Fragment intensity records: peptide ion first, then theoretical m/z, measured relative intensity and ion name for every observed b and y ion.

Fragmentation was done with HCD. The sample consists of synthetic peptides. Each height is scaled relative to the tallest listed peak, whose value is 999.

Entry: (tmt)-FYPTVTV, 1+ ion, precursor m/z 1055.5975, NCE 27
219.134 20 y2
318.202 10 y3
377.239 470 b1
516.303 140 y5
540.302 999 b2
637.355 30 b3
679.366 120 y6
738.402 120 b4
837.471 180 b5
938.518 40 b6

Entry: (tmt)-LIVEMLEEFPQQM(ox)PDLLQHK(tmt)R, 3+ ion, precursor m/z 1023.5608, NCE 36
175.119 270 y1
266.692 30 y2++
335.222 50 y3++
343.254 739 b1
399.251 40 y4++
455.793 50 y5++
456.338 529 b2
512.335 619 y6++
532.377 100 y2
555.407 410 b3
618.375 320 y8++
669.436 110 y3
684.449 779 b4
691.892 50 y9++
755.922 40 y10++
797.494 120 y4
815.490 849 b5
819.951 30 y11++
868.477 210 y12++
928.574 480 b6
942.012 100 y13++
1057.616 579 b7
1138.689 60 y7
1186.659 999 b8
1235.742 649 y8
1333.728 519 b9
1382.778 70 y9
1430.780 40 b10

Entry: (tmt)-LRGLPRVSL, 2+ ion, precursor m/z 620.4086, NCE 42
132.102 169 y1
219.134 421 y2
318.202 36 y3
335.234 96 b4++
343.254 217 b1
383.760 84 b5++
449.285 60 y8++
461.811 999 b6++
474.303 24 y4
499.355 169 b2
511.345 120 b7++
554.861 493 b8++
556.377 120 b3
571.356 277 y5
669.461 120 b4
684.440 72 y6
741.462 325 y7
766.514 132 b5
897.563 36 y8

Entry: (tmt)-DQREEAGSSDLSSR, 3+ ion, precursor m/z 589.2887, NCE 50
175.119 789 y1
262.151 160 y2
289.151 50 y5++
315.182 120 b3++
332.667 10 y6++
345.197 999 b1
349.183 200 y3
379.703 40 b4++
462.267 799 y4
473.256 320 b2
479.743 40 b6++
508.254 70 b7++
551.770 80 b8++
577.294 110 y5
629.357 20 b3
647.305 20 y12++
652.799 280 b10++
664.326 100 y6
711.334 30 y13++
751.358 60 y7
808.380 170 y8
879.417 170 y9
1008.459 80 y10
1137.502 70 y11
1304.592 30 b10

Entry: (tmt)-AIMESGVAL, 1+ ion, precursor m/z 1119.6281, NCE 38
203.139 10 y2
301.207 999 b1
414.291 809 b2
545.332 430 b3
674.374 430 b4
761.406 240 b5
818.428 440 b6
917.496 120 b7
988.534 50 b8

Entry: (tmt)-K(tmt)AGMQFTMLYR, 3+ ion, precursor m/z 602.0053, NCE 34
175.119 719 y1
294.218 140 b1++
329.736 110 b2++
338.182 80 y2
358.247 210 b3++
423.767 330 b4++
451.266 80 y3
487.797 509 b5++
561.331 390 b6++
582.307 120 y4
587.428 40 b1
611.855 999 b7++
677.375 779 b8++
683.354 150 y5
733.917 480 b9++
815.448 140 b10++
830.423 230 y6
846.527 50 b4
958.482 110 y7
1089.522 30 y8
1146.543 50 y9
1217.581 60 y10

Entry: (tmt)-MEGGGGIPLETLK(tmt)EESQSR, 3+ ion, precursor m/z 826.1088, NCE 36
175.119 350 y1
262.151 70 y2
361.211 270 b1
390.210 50 y3
477.242 320 y4
490.253 290 b2
546.796 80 y7++
547.275 90 b3
603.338 70 y8++
604.296 50 b4
606.284 200 y5
653.862 270 y9++
661.318 120 b5
718.339 969 b6
735.327 160 y6
774.925 30 y11++
823.452 639 y12++
831.423 999 b7
871.500 120 b13++
879.994 20 y13++
908.504 50 y14++
936.021 100 b14++
937.015 70 y15++
965.526 40 y16++
994.036 160 y17++
1000.542 110 b15++
1041.560 90 b9
1058.558 160 y18++
1092.585 130 y7
1108.088 30 b17++
1151.604 210 b18++
1170.603 110 b10
1205.669 90 y8
1271.650 30 b11
1306.716 120 y9
1384.734 40 b12
1435.759 70 y10
1548.843 30 y11
1645.896 290 y12

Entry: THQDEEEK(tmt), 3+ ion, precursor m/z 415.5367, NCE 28
239.114 210 b2
241.603 30 b4++
306.125 40 b5++
367.172 70 b3
370.646 20 b6++
376.276 999 y1
482.199 220 b4
505.318 649 y2
611.242 370 b5
634.361 130 y3
740.285 170 b6

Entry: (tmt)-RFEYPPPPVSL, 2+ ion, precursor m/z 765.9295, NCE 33
132.102 20 y1
219.134 60 y2
386.271 20 b1
415.255 30 y4
461.753 569 b5++
510.279 999 b6++
512.308 230 y5
558.806 759 b7++
607.332 260 b8++
609.361 160 y6
656.866 350 b9++
662.382 110 b3
700.382 200 b10++
706.413 130 y7
825.446 190 b4
922.498 100 b5
1019.551 60 b6
1116.604 20 b7
1312.725 30 b9

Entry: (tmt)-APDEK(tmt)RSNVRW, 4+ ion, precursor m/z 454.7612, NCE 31
205.097 30 y1
301.207 242 b1
385.901 61 b6+++
392.238 454 y7+++
435.253 999 y8+++
452.926 91 b8+++
460.267 61 y3
485.949 91 b9+++
500.297 91 b5++
505.946 91 y10+++
513.287 969 b3
574.310 121 y4
642.330 272 b4
661.342 151 y5

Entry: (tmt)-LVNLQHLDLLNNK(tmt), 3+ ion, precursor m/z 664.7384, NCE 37
343.254 90 b1
376.276 180 y1
442.323 90 b2
467.787 400 b6++
473.282 30 y6++
490.319 280 y2
524.329 130 b7++
556.366 380 b3
581.843 999 b8++
598.353 40 y8++
604.362 480 y3
638.385 110 b9++
669.450 280 b4
717.446 320 y4
797.508 819 b5
830.530 190 y5
934.567 50 b6
945.557 350 y6
1058.641 180 y7
1195.700 50 y8

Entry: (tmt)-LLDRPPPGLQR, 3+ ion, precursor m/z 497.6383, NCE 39
175.119 679 y1
285.672 100 y5++
303.178 60 y2
334.198 360 y6++
343.254 360 b1
364.237 999 b4++
382.724 250 y7++
412.763 110 b5++
416.262 30 y3
456.338 380 b2
460.775 609 y8++
473.283 120 y4
509.816 20 b7++
518.288 40 y9++
538.327 569 b8++
570.336 809 y5
571.365 719 b3
574.830 120 y10++
594.869 260 b9++
658.898 220 b10++
667.389 959 y6
727.466 60 b4
764.441 909 y7
1075.646 10 b8
1188.730 20 b9

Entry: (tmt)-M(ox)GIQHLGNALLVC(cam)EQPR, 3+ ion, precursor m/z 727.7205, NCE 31
175.119 190 y1
272.172 90 y2
400.230 80 y3
406.718 929 b5++
463.260 350 b6++
491.771 220 b7++
529.273 90 y4
548.792 539 b8++
584.311 889 b9++
640.853 609 b10++
675.370 569 b4
689.304 390 y5
697.395 709 b11++
746.929 160 b12++
753.896 80 y13++
788.372 689 y6
812.429 260 b5
901.456 719 y7
955.495 60 b15++
1014.540 629 y8
1085.577 210 y9
1199.620 230 y10
1256.642 999 y11
1369.726 160 y12

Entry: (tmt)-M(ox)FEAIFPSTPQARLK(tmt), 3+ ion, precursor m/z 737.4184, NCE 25
376.276 440 y1
377.206 280 b1
471.308 230 y6++
489.360 160 y2
524.274 120 b2
613.875 729 y9++
653.317 200 b3
687.409 999 y10++
743.951 210 y11++
779.469 509 y12++
837.438 549 b5
843.991 180 y13++
917.525 519 y14++
984.506 470 b6
1226.742 350 y9
1373.810 100 y10